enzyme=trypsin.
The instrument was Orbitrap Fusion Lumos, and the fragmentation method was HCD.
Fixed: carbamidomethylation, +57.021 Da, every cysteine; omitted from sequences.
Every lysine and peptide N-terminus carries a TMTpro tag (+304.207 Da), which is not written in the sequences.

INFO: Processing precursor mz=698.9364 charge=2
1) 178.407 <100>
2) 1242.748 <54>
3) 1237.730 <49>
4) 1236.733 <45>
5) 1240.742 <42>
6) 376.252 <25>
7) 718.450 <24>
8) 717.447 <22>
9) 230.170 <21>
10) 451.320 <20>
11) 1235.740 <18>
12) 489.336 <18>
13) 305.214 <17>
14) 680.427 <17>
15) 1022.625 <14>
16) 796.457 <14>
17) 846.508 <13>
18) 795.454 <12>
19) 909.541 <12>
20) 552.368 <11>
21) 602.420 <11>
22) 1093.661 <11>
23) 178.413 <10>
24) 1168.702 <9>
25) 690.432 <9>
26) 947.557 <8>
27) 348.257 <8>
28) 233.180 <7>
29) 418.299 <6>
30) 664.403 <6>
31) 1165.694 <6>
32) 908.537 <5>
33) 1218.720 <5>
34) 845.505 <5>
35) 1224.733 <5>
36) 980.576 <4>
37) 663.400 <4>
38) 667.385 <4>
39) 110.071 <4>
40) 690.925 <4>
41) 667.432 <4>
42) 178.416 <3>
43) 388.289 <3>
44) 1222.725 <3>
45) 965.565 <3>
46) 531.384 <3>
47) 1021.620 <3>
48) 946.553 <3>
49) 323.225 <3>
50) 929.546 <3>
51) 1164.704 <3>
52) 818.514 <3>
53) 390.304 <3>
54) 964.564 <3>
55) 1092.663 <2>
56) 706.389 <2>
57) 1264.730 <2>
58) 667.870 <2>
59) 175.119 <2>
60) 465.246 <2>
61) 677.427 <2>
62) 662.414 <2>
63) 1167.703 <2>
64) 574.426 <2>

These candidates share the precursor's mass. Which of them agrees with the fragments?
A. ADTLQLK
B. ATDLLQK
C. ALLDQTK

Answer: C (ALLDQTK).

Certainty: almost certain, 99%
What each peak is: 305.214 cleaved tag | 348.257 a(1) | 376.252 b(1) | 451.320 y(1) | 489.336 b(2) | 552.368 y(2) | 574.426 a(3) | 602.420 b(3) | 662.414 y(3)-H2O | 663.400 y(3)-NH3 | 680.427 y(3) | 717.447 b(4) | 795.454 y(4) | 845.505 b(5) | 908.537 y(5) | 946.553 b(6) | 1021.620 y(6)